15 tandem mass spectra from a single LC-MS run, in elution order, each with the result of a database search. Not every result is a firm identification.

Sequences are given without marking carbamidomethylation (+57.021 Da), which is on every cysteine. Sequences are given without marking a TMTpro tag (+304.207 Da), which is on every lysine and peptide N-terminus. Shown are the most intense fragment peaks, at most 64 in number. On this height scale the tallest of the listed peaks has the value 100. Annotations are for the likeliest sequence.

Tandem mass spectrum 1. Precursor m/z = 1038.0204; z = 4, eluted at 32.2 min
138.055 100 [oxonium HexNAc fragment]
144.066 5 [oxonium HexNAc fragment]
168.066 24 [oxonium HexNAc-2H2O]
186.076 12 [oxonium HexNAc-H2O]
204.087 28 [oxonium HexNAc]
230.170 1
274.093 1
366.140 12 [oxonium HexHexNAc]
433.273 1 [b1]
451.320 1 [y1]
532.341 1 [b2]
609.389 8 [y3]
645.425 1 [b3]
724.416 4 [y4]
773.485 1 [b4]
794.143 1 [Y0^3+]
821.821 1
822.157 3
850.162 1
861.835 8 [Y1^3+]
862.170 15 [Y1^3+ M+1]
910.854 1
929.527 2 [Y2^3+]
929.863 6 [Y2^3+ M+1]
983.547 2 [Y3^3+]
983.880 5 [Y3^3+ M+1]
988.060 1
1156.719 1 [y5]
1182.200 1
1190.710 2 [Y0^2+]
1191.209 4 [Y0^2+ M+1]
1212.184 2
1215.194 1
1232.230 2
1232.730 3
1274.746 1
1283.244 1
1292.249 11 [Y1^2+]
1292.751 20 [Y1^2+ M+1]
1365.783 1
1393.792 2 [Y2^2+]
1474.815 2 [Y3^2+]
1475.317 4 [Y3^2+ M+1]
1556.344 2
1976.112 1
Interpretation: QVIQNVTHKDSAK, glycosylated (about 1769 Da of glycan, composition uncertain) 0.90
Observed mass: 4148.052 Da

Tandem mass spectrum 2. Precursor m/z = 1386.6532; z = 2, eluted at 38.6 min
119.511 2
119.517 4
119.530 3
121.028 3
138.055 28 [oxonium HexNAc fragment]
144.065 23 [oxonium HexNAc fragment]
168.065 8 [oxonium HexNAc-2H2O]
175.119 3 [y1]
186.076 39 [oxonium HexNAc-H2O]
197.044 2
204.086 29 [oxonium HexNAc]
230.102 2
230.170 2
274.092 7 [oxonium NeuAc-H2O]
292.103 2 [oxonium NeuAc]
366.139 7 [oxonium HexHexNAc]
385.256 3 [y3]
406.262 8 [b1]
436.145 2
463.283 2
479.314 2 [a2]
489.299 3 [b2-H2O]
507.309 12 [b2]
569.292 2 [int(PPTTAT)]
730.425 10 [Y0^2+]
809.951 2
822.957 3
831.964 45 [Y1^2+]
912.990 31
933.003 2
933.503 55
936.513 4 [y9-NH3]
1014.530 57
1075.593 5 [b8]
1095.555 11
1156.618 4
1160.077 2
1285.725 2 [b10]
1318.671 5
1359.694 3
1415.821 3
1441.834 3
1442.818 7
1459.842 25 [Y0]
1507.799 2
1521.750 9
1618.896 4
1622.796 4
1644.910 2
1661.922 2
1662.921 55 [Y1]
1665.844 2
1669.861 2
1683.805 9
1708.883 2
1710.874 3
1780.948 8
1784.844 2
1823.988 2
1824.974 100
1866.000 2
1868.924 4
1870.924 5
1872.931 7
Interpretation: TTPPTTATPIR with O-linked sugar of composition HexNAc2Hex2NeuAc2 (+1312.455 Da); the site is not settled 0.90
Observed mass: 2771.292 Da

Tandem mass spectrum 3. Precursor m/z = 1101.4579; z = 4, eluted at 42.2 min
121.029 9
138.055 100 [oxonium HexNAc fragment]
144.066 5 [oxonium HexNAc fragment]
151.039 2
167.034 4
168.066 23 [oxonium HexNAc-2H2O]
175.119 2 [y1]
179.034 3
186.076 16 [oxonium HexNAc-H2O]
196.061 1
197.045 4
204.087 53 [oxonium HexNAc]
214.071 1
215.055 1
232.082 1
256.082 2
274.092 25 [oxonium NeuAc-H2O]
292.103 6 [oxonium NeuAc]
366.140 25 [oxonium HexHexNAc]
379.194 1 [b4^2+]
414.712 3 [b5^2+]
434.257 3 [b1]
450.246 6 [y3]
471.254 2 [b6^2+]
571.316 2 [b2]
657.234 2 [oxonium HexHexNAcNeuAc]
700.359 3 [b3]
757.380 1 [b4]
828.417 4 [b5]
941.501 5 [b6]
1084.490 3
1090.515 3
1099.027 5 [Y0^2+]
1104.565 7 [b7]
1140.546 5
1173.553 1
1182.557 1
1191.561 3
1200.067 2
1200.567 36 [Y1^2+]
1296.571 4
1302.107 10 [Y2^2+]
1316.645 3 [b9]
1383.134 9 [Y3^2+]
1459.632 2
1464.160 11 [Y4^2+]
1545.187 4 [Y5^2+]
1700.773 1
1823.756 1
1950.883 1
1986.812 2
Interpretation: EHEGAIYPDN[+2204.7724]TTDFQR as its M+1 isotope 0.90
Chemical formula: C173[13C]7H278N30[15N]2O94 | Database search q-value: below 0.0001 | Observed mass: 4401.802 Da (M+1 peak)

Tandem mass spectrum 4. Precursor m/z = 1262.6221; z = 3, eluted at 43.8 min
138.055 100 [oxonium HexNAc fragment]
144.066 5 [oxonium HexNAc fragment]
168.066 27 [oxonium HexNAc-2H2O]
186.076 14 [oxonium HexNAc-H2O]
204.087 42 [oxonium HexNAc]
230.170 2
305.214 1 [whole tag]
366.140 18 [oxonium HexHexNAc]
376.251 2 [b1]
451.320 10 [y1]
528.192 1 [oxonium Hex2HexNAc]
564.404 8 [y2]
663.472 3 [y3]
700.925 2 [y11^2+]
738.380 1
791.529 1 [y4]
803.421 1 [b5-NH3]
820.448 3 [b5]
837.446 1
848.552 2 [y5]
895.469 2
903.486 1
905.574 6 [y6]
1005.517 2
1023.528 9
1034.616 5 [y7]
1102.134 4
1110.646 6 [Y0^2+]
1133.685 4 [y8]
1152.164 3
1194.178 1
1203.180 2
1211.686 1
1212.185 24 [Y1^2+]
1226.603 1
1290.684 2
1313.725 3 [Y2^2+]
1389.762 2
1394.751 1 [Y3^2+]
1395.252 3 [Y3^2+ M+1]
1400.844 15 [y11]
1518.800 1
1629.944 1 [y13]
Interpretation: ANTTQPGIVEGGQVLK carrying about 1566 Da of N-glycan of unsettled composition 0.90
Observed mass: 3784.844 Da

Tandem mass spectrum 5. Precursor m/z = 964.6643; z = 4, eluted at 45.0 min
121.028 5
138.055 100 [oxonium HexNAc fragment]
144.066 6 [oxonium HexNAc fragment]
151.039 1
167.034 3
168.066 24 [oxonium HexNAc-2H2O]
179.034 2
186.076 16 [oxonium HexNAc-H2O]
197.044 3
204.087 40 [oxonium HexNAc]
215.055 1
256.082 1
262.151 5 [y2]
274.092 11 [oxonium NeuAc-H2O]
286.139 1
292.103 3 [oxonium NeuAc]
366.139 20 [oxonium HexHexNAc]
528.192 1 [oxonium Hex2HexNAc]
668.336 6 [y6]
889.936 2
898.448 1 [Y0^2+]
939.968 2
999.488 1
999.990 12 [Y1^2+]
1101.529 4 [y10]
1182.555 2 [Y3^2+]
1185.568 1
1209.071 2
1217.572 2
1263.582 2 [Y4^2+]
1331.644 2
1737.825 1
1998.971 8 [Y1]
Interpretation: FENQTGFPPPDSR carrying about 2060 Da of N-glycan of unsettled composition 0.90
Observed mass: 3854.628 Da

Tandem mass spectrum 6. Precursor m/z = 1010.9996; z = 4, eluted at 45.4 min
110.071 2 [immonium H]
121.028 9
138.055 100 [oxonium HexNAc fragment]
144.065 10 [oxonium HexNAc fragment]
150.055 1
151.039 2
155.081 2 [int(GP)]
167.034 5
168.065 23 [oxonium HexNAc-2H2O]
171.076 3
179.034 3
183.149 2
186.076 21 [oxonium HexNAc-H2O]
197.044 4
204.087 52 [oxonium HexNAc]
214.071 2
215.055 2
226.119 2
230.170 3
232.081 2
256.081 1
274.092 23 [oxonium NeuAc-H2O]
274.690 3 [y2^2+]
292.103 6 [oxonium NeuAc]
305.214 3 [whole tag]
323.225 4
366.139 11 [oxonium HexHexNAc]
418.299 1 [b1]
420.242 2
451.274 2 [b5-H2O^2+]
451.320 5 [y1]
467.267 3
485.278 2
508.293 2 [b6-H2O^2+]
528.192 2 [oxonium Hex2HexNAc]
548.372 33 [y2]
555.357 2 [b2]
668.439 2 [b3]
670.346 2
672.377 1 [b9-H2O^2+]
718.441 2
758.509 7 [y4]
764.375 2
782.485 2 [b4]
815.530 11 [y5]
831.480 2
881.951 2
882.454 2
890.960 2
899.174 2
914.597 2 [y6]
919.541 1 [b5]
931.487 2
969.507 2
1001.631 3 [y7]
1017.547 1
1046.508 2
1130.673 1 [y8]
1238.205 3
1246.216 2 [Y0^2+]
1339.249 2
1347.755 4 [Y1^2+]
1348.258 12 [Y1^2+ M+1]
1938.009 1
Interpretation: LHINHNN[+1548.5448]LTESVGPLPK as its M+1 isotope 0.90
Chemical formula: C158[13C]14H281N31[15N]4O74 | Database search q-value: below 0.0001 | Observed mass: 4039.969 Da (M+1 peak)

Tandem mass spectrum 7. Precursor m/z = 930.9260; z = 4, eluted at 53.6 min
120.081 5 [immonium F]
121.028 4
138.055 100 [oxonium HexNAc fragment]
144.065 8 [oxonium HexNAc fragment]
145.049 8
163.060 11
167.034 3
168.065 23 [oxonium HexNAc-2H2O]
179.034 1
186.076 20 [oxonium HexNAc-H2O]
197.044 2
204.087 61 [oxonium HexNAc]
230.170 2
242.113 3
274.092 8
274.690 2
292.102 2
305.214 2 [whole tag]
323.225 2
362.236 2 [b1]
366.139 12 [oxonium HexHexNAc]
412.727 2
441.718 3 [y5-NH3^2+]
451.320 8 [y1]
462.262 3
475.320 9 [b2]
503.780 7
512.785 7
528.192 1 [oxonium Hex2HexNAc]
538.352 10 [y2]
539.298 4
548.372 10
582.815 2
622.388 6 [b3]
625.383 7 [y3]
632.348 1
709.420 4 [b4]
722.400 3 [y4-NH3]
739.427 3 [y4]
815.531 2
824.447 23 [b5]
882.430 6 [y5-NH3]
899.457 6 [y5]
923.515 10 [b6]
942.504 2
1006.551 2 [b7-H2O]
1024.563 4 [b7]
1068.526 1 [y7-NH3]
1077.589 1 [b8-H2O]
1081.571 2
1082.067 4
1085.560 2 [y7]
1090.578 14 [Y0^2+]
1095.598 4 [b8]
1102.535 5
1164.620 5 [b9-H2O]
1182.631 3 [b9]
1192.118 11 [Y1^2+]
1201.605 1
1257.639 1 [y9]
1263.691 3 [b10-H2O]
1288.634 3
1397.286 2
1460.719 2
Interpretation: GIFSDVTASVCNSSK with an N-glycan of about 1541 Da, composition not settled 0.90
Observed mass: 3719.675 Da

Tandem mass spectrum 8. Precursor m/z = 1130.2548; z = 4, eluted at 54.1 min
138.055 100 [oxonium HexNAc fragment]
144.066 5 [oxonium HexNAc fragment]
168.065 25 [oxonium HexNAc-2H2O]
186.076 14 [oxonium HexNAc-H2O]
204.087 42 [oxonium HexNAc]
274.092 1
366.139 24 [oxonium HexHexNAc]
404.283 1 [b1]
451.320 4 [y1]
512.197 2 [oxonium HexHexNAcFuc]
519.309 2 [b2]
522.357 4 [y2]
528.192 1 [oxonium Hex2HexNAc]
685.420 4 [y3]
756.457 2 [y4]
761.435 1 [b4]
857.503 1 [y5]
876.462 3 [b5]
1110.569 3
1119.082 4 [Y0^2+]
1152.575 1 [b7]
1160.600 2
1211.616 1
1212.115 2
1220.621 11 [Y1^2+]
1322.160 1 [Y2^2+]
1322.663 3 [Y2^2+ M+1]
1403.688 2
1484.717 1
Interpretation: VDLEDFENNTAYAK with an N-glycan of about 2280 Da, composition not settled, taking the precursor as the M+1 isotope peak 0.90
Observed mass: 4516.990 Da

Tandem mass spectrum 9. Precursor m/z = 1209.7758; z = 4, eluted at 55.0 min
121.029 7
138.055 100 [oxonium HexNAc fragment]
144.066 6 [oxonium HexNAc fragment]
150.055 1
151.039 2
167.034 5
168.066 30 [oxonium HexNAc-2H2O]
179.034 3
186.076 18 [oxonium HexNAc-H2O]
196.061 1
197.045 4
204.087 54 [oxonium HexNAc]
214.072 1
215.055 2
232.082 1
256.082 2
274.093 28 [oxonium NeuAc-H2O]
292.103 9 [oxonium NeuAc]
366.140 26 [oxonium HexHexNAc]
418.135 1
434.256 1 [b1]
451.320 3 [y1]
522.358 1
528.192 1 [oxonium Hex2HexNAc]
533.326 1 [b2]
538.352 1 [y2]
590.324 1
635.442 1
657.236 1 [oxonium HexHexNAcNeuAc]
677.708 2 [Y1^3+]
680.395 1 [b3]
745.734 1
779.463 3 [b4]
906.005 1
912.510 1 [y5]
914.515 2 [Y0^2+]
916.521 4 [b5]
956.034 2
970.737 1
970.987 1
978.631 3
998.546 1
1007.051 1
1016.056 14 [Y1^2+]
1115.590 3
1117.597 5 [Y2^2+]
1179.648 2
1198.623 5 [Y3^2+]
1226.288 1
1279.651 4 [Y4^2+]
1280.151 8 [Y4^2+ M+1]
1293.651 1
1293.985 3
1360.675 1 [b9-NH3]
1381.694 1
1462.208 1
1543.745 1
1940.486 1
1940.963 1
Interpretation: EVFVHPNYSK plus an N-glycan near 3008 Da; its composition is open 0.90
Observed mass: 4835.074 Da

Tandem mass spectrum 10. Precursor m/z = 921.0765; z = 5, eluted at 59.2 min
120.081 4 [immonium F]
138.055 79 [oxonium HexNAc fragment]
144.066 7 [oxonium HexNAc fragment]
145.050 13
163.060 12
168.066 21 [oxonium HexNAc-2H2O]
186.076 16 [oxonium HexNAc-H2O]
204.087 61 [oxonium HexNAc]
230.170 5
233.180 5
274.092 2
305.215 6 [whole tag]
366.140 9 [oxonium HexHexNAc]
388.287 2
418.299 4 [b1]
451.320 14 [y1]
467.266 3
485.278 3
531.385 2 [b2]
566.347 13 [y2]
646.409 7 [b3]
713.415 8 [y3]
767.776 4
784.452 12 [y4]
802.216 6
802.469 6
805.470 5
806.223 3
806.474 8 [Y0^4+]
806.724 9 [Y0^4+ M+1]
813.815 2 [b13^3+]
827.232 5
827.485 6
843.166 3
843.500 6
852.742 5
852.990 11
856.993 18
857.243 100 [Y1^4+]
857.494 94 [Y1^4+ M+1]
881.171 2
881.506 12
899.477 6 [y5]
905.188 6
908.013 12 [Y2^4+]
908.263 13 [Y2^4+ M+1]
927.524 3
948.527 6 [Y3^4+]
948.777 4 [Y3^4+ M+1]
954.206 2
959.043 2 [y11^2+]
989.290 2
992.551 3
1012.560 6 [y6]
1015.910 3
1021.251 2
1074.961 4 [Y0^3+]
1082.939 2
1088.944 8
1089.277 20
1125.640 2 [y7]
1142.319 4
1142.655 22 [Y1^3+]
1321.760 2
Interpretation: LIDNN[+1378.4757]KTEKEILDAFDK 0.90
Chemical formula: C172[13C]28H330N28[15N]8O83 | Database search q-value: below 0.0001 | Observed mass: 4600.346 Da

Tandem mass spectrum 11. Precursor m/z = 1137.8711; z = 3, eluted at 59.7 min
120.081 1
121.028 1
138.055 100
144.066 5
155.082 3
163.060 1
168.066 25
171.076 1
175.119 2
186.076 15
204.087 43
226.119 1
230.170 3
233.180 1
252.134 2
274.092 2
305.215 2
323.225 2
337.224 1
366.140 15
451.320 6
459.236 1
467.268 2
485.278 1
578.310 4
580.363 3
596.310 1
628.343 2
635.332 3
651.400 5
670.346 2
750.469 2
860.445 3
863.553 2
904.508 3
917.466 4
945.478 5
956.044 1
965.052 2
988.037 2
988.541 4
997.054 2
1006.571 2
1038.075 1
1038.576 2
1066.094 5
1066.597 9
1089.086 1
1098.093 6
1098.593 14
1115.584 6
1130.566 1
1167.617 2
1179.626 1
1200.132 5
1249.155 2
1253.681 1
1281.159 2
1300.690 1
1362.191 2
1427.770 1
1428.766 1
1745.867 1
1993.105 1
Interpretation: unknown
Observed mass: 3410.591 Da

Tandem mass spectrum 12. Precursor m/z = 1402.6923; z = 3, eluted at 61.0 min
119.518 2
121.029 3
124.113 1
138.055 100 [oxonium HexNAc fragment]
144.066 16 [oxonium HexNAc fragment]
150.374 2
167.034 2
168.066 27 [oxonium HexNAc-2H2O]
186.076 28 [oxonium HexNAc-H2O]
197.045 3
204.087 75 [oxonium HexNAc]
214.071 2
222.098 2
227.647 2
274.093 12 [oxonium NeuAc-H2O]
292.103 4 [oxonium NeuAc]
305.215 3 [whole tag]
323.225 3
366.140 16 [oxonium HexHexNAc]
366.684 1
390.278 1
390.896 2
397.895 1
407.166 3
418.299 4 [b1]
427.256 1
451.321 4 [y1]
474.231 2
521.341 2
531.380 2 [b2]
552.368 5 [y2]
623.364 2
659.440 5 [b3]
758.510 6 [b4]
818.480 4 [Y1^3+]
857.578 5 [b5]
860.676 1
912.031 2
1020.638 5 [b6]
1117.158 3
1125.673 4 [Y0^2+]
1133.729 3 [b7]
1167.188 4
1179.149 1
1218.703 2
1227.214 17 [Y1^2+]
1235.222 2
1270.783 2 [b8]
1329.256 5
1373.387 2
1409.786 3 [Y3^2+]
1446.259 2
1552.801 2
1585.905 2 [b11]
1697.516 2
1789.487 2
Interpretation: LLQVVYLHSNN[+1954.7036]ITK as its M+1 isotope 0.90
Chemical formula: C166[13C]14H296N28[15N]4O80 | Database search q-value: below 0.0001 | Observed mass: 4205.055 Da (M+1 peak)

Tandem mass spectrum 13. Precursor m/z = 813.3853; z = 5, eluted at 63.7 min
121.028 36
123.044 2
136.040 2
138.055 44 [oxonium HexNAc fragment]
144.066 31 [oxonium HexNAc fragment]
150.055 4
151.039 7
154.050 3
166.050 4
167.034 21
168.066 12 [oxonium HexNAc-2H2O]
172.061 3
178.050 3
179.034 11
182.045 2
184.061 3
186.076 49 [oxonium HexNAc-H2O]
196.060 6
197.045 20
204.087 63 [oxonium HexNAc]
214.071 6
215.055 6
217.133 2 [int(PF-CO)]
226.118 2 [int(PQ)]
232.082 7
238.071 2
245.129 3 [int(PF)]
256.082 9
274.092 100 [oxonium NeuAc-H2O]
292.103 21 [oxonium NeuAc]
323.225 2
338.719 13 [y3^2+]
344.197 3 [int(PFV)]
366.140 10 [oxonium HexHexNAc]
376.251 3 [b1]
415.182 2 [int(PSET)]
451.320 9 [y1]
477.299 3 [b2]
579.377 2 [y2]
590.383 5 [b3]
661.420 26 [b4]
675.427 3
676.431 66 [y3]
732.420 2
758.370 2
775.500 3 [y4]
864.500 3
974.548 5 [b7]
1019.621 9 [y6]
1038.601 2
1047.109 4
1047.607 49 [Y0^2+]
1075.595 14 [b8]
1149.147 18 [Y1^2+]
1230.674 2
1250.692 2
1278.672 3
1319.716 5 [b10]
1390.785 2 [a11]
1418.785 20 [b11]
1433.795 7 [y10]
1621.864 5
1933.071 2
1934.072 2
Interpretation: ATLAPSETPFVPQK with O-linked sugar of composition HexNAc3Hex3NeuAc3 (+1968.683 Da) (unlocalised) 0.90
Observed mass: 4061.890 Da

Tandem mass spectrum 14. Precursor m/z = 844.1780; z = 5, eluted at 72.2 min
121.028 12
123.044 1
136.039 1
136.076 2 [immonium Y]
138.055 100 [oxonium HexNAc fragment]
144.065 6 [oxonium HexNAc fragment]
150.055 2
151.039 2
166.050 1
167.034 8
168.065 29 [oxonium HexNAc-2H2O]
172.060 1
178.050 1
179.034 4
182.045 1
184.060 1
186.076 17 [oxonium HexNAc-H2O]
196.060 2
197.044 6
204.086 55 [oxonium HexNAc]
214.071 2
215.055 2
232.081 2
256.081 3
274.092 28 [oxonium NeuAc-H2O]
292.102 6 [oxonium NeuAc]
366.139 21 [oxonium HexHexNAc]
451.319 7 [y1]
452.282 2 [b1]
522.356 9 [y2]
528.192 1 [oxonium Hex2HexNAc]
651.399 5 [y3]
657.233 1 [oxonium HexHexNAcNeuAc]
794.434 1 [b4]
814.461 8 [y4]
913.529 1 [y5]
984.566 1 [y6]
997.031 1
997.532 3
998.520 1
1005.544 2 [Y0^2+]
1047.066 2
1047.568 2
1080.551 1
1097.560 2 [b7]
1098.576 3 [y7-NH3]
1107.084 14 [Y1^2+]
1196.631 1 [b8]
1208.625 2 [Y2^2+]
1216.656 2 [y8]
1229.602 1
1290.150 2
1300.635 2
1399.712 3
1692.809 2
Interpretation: FLN[+2204.7724]DTMAVYEAK as its M+2 isotope 0.90
Chemical formula: C163[13C]14H282N22[15N]4O87S | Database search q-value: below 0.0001 | Observed mass: 4215.854 Da (M+2 peak)

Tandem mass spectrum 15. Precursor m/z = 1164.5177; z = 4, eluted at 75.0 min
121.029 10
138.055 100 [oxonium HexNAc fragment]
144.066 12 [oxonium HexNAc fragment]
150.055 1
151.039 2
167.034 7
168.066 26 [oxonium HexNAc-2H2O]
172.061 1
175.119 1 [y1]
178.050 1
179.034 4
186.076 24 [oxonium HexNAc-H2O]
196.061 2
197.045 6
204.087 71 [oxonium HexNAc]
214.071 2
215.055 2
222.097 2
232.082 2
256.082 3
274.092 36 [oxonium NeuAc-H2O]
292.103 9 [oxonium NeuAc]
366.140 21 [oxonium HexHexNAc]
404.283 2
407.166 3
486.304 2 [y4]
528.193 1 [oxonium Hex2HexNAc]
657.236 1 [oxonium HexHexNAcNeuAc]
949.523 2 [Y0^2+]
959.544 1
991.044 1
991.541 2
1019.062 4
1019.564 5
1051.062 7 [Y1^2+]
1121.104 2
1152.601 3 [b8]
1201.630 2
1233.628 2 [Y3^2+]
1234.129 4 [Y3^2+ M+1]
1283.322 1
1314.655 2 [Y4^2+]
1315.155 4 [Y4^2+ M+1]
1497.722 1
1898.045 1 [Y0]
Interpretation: M[+15.9949]IENGSLSFLPTLR plus an N-glycan near 2757 Da; its composition is open 0.90
Observed mass: 4654.042 Da

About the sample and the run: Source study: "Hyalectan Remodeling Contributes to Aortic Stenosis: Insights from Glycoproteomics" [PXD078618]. This sample is of Homo sapiens origin. The proteins were cleaved with trypsin. Mass spectrometer: Orbitrap Ascend. Fragmentation method: HCD.